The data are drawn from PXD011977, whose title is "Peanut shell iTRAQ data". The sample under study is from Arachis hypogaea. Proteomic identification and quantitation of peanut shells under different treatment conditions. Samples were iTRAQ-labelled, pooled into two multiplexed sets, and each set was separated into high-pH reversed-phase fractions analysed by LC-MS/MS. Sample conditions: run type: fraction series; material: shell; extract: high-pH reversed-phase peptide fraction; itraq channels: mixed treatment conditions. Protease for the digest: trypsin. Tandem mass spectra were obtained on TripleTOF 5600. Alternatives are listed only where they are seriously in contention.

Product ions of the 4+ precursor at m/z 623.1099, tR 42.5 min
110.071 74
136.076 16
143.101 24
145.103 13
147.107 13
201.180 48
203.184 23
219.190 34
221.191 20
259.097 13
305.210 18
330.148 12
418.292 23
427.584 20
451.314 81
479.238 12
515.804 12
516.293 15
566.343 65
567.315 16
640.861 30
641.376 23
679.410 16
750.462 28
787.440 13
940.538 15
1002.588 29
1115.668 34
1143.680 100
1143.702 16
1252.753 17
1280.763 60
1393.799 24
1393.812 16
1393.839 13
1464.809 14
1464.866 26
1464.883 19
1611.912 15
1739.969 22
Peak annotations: y1 +K[iTRAQ8plex] = 451.31; y2 +D = 566.34; y4 +AL = 750.46; b2 +[iTRAQ8plex]-FD = 567.32; b6(2+) = 515.80; b7 +L = 1143.68; b8 +H = 1280.76; b8(3+) = 427.58; b9 +L = 1393.84; b10 +A = 1464.87; b11 +F = 1611.91; b12 +Q = 1739.97; imm. H = 110.07; cleaved tag = 305.21
Hits: {"[iTRAQ8plex]-FDRPPLLHLAFQALDK[iTRAQ8plex]": 0.99}
Precursor mass error: -12.5 ppm; Explained intensity: 51%; Stretches of unproven order: F1-D2, R3-L6, A13-L14